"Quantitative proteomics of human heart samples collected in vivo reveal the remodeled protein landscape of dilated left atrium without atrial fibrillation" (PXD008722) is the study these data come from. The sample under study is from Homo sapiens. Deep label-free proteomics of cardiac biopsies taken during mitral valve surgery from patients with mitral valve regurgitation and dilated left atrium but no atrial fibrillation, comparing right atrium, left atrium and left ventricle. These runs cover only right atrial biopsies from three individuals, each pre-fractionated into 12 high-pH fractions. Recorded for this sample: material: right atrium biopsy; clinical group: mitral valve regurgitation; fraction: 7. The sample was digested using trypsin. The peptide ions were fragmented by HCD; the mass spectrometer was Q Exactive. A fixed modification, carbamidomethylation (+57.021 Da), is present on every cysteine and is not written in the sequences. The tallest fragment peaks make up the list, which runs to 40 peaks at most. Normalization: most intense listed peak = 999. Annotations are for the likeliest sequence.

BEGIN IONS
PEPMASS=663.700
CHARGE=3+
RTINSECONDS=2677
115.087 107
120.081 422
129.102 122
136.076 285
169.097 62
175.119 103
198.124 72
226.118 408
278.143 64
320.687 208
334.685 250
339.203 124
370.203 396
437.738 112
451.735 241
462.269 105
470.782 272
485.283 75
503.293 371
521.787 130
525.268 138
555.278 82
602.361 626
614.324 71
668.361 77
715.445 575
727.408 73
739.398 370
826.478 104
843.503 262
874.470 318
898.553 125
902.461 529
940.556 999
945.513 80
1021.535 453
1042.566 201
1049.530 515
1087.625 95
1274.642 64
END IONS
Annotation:
mz,ion
175.119,y1 +R
503.293,y5
602.361,y6 +V
715.445,y7 +I
843.503,y8 +Q
940.556,y9 +P
470.782,y9++
1087.625,y10 +F
555.278,b4
278.143,b4++
668.361,b5 +I
334.685,b5++
739.398,b6 +A
370.203,b6++
902.461,b7 +Y
451.735,b7++
1049.530,b8 +F
525.268,b8++
1274.642,b10 +PQ
485.283,y5-H2O
826.478,y8-NH3
462.269,y9-NH3++
874.470,a7
1021.535,a8
198.124,internal PQ-CO
226.118,internal PQ
339.203,internal PQI
120.081,imm F
136.076,imm Y
Candidate: FRHNIAYFPQIVSVAAR
Posterior probability: 0.99
Alternative assignments: n/a
Elemental formula: C93H141N27O22
Calculated mass: 1988.0744 Da
Matched intensity: 87%
Backbone bonds with an ion: 10 of 16
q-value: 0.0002
Taxon: Homo sapiens
Precursor neutral mass: 1988.078 Da